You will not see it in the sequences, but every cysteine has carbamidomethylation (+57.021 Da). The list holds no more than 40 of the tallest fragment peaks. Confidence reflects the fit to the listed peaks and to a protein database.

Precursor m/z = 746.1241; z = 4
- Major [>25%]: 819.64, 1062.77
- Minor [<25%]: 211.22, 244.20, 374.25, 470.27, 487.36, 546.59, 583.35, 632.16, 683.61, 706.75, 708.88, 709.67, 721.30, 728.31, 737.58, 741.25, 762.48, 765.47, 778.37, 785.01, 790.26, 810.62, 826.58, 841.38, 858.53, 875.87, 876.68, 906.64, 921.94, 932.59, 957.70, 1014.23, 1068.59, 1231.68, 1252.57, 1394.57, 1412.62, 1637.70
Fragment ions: 244.20 y2 | 546.59 y13^3+ | 706.75 y11^2+ | 708.88 y17^3+ | 721.30 b13^2+ | 728.31 b7-17 | 778.37 y6 | 819.64 y13^2+ | 841.38 b8-17 | 858.53 b8 | 875.87 y14^2+ | 906.64 y7 | 957.70 y15^2+ | 1014.23 y16^2+ | 1062.77 y17^2+ | 1068.59 b10 | 1231.68 b11 | 1252.57 y10 | 1394.57 y11-18 | 1412.62 y11 | 1637.70 y13
Leading candidate: FKPGDTVIPLYIPQCGECKFCLNPK (90%)
Mods: only the fixed ones; Calculated mass: 2980.4649 Da; Mass error: +0.8 ppm; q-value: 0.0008; Source protein: S-(hydroxymethyl)glutathione dehydrogenase (LOC110083974, A0A6J0UCX9); Protein positions: 83-107; Taxon: Pogona vitticeps; Order not shown by the fragments: F1-I8, G16-C18, F20-N23, P24-K25

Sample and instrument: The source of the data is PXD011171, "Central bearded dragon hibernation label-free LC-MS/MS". Sample from Pogona vitticeps. Proteolysis: trypsin. Tandem mass spectra were obtained on Orbitrap Fusion Lumos. Fragment tolerance: 0.5 m/z.